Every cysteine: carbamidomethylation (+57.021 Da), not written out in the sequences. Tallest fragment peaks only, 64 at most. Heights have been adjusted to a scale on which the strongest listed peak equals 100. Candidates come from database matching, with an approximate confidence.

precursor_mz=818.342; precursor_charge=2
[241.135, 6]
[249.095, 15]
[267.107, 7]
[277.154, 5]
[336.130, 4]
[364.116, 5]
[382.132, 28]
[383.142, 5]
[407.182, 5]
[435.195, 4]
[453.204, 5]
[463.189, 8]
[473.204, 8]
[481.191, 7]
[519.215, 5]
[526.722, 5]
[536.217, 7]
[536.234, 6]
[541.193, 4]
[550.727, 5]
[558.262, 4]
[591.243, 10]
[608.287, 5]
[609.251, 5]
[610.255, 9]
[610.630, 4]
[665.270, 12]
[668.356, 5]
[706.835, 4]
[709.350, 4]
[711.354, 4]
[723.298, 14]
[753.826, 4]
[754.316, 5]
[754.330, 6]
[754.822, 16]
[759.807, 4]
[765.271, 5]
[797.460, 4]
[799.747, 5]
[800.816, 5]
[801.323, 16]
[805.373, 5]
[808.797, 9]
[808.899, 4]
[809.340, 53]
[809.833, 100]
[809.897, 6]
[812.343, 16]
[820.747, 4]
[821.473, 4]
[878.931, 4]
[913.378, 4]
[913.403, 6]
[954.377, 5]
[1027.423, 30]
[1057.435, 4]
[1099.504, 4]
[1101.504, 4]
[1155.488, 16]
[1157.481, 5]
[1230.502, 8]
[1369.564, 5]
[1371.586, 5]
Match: EHDVQNTFEEMEK
How sure: confident, 99%
Modified residues: none
Molecular formula: C68H102N18O27S
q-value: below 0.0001
Order taken from the database: E10-K13
Peak identities: parent-NH3++ at 809.83, parent-H2O++ at 809.34, y8+ at 1027.42, b3+ at 382.13, y9+ at 1155.49, y6+ at 812.34, b2-H2O+ at 249.10, b6+ at 723.30, y5+ at 665.27, b5-H2O+ at 591.24, b4-H2O+ at 463.19, b2+ at 267.11, b4+ at 481.19, y12++ 13C at 754.33, y7+ at 913.40, y4+ at 536.23, a4+ at 453.20, b3-H2O+ at 364.12, b9++ at 550.73, y11+ at 1369.56, y4-NH3+ at 519.22, b8-NH3+ at 954.38, b5+ at 609.25, y12++ at 753.83

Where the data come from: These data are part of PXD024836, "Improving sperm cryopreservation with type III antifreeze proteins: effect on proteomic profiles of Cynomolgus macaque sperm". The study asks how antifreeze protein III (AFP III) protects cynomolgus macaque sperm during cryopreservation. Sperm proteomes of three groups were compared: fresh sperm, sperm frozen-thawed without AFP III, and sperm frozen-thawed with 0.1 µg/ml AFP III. Experimental condition: organism: Macaca fascicularis; material: sperm. enzyme=trypsin. The peptides were measured on timsTOF Pro.